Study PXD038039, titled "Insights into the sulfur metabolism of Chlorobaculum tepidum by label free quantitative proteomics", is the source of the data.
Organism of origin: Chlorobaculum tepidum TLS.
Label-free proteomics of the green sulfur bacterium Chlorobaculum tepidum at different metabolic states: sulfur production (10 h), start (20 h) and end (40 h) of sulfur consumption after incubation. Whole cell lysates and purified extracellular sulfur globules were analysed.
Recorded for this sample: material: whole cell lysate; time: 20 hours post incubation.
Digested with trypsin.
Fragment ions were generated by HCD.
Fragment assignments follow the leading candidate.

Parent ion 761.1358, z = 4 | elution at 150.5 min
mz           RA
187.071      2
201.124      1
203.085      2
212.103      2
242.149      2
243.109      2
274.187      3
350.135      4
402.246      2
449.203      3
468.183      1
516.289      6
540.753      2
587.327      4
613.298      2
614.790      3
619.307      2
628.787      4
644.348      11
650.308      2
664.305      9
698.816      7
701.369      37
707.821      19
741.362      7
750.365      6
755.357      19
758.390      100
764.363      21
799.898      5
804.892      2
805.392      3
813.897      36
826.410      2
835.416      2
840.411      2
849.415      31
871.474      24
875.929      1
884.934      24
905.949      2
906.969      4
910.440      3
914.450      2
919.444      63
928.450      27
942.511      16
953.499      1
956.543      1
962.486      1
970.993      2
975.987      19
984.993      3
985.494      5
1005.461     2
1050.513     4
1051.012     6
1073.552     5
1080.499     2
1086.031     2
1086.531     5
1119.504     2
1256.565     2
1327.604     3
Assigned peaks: 187.071 b2, 201.124 internal SL, 203.085 internal MA, 242.149 internal VAA, 243.109 internal NQ, 274.187 y2, 350.135 b3, 402.246 y3, 449.203 b4, 516.289 y4, 587.327 y5, 619.307 b6, 628.787 b11(2+), 644.348 y6, 664.305 b12(2+), 698.816 b13-H2O(2+), 701.369 y7, 707.821 b13(2+), 741.362 y8-NH3, 755.357 b14-H2O(2+), 758.390 y8, 764.363 b14(2+), 804.892 b15-H2O(2+), 805.392 b15-H2O(2+) iso1, 813.897 b15(2+), 840.411 b16-H2O(2+), 849.415 b16(2+), 871.474 y9, 875.929 b17-H2O(2+), 884.934 b17(2+), 919.444 b18-H2O(2+), 928.450 b18(2+), 942.511 y10, 953.499 y20-NH3(2+), 975.987 b19-H2O(2+), 984.993 b19(2+), 985.494 b19(2+) iso1, 1005.461 b9, 1050.513 b20(2+), 1051.012 b20(2+) iso1, 1073.552 y11, 1086.031 b21(2+), 1086.531 b21(2+) iso1, 1119.504 b10, 1256.565 b11, 1327.604 b12
Match: GEYVVADRDNHASLVAASIMAIGGGANQVR
Confidence in the match: 99%
Molecular formula: C128H209N41O43S | Explained intensity: 93% | Backbone bonds with an ion: 24 of 29 | Species: Chlorobaculum tepidum